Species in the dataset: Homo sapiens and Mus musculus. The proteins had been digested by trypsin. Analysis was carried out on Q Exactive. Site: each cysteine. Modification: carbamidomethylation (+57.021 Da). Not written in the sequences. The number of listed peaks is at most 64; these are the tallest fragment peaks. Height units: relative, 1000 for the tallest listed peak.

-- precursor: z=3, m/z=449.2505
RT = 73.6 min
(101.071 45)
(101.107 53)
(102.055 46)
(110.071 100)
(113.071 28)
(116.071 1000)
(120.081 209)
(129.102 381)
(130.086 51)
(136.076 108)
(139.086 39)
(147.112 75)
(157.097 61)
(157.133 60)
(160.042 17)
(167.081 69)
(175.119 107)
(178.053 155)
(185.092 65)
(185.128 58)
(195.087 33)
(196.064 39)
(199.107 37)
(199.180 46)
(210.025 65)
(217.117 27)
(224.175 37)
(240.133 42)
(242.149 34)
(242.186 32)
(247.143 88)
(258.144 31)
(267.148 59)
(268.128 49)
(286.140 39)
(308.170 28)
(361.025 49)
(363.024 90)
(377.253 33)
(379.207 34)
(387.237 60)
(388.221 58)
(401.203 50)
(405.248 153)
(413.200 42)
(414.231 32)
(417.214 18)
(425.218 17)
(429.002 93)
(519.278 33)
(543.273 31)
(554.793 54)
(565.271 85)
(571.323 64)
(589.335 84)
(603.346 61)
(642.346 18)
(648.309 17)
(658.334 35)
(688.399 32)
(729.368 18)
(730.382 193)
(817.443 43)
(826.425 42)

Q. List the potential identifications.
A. KLYPSVEKPSTP
Certainty: very strong

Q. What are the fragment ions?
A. {"a1": 101.107, "immonium E": 102.055, "y1": 116.071, "immonium Y": 136.076, "internal PS-28": 157.097, "internal PS-18": 167.081, "internal PS": 185.092, "y2-18": 199.107, "y2": 217.117, "b2-18": 224.175, "internal EK-18": 240.133, "b2": 242.186, "internal EK": 258.144, "y3-18": 286.140, "a3": 377.253, "y7^2": 379.207, "b3-18": 387.237, "b3-17": 388.221, "y4": 401.203, "b3": 405.248, "internal PSVE": 413.200, "internal KPST": 414.231, "b5-18": 571.323, "b5": 589.335, "y6": 658.334, "b6": 688.399, "b7": 817.443, "y8-18": 826.425}

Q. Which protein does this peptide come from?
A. Mitochondrial fission process protein 1 (Mtfp1, Q9CRB8, Mus musculus), residues 155 to 166.

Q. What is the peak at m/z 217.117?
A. At m/z 217.117 the ion is y2, which denotes the last 2 residues (TP), charge 1+.

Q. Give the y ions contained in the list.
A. y1, y2, y4, y6 and y7.

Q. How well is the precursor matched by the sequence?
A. A theoretical m/z of 449.2502 puts the error at +0.6 ppm.